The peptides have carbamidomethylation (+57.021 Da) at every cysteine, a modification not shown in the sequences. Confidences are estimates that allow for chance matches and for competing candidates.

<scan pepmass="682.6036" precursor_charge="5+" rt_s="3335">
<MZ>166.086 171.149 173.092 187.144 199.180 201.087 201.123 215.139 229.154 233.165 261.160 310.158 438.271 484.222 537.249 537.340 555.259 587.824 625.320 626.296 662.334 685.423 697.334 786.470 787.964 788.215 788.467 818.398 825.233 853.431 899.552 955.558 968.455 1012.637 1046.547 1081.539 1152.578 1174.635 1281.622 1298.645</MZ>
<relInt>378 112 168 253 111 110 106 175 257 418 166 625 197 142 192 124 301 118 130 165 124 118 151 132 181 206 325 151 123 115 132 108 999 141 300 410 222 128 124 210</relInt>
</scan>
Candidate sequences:
1) LFTIANQTKLPRVVGLTGVLIKGNEITNVATK 60%
2) another sequence or form 40%
Peak labels: 1046.55 is y10, 1174.64 is y11, 587.82 is y11++, 261.16 is b2, 955.56 is b18++, 201.12 is y4-NH3++, 233.17 is a2

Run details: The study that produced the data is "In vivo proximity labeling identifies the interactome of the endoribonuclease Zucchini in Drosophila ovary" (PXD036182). The specimen is from Drosophila melanogaster. Recorded for this sample: material: ovary; genotype: transgenic Zucchini-TurboID; treatment: bait: Zucchini-TurboID; extract: streptavidin-enriched biotinylated peptides. Digestion was done with trypsin. The spectra come from Orbitrap Eclipse, and fragmentation was by HCD.